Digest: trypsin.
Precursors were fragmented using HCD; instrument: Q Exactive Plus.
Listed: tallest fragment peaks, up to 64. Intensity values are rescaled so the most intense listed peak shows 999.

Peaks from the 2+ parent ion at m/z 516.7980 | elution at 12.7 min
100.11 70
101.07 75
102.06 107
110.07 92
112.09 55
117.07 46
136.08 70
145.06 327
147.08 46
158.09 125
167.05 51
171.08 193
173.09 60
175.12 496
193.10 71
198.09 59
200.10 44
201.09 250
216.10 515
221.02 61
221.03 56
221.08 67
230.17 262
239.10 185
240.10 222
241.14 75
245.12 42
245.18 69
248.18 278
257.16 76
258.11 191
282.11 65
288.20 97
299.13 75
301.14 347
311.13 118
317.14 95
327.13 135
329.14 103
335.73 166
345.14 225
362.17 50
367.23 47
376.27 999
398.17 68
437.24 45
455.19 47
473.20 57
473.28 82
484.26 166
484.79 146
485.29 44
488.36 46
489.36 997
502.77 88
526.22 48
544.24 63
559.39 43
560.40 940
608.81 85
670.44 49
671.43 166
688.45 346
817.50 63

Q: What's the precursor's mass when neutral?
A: The neutral mass is 1031.581 Da, from (m/z − 1.00728) × 2.

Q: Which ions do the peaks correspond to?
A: 376.27 y1, 489.36 y2, 560.40 y3, 688.45 y4, 817.50 y5, 145.06 b2, 216.10 b3, 345.14 b4, 473.20 b5, 544.24 b6, 670.44 y4-18, 671.43 y4-17, 198.09 b3-18, 327.13 b4-18, 455.19 b5-18, 526.22 b6-18, 117.07 a2, 317.14 a4, 173.09 int AE-28, 200.10 int QA, 201.09 int AE, 240.10 int EQ-18, 258.11 int EQ, 311.13 int AEQ-18, 329.14 int AEQ, 101.07 imm Q, 102.06 imm E, 230.17 tag ion

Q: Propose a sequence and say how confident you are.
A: SGAEQALK(tmt)
Assignment confidence: 0.99

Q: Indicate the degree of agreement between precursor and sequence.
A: By calculation the m/z is 516.7980, which means an error of 0.0 ppm.

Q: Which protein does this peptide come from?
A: Universal stress protein (DQK91_10400, A0A6P1ZH92), residues 79 to 86.

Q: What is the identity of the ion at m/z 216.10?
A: m/z 216.10 corresponds to b3, i.e. the first 3 residues (SGA), charge 1+.